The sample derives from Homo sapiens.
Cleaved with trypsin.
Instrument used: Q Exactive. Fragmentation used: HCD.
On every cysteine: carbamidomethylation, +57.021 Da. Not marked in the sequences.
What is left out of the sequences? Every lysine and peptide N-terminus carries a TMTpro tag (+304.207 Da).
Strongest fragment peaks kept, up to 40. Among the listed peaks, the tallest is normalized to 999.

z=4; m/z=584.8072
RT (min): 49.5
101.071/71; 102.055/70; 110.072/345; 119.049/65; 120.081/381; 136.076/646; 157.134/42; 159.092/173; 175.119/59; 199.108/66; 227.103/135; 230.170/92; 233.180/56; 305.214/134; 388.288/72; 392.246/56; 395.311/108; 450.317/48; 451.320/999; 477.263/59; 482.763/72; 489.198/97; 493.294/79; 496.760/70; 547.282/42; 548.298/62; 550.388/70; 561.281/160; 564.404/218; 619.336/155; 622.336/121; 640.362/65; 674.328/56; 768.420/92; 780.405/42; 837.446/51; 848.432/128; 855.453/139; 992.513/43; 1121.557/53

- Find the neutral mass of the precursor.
  Result 2335.200 Da; calc: (m/z − 1.00728) × 4.

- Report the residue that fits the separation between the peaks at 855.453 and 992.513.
  The gap comes to 137.060. The residue that fits is histidine (H), residue mass 137.059.

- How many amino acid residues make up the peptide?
  Residues: 14.

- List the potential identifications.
  #1 STFQSHEPEFDYLK (0.99)

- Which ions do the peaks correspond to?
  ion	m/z
y1	451.320
immonium Y	136.076
immonium F	120.081
immonium H	110.072
y2	564.404
b7 2+	561.281
b5	855.453
internal-EP	227.103
tag ion	305.214
internal-PEFD	489.198
b4	768.420
b2	493.294
immonium Q	101.071
immonium E	102.055
b6 2+	496.760
internal-EP-CO	199.108
b3	640.362
b9 2+	674.328
b1	392.246
b7	1121.557
b5-H2O	837.446
b6	992.513

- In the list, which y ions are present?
  y1 and y2.

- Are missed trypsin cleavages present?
  None.

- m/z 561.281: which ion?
  That's b7 2+ at m/z 561.281, in other words the first 7 residues (STFQSHE), charge 2+.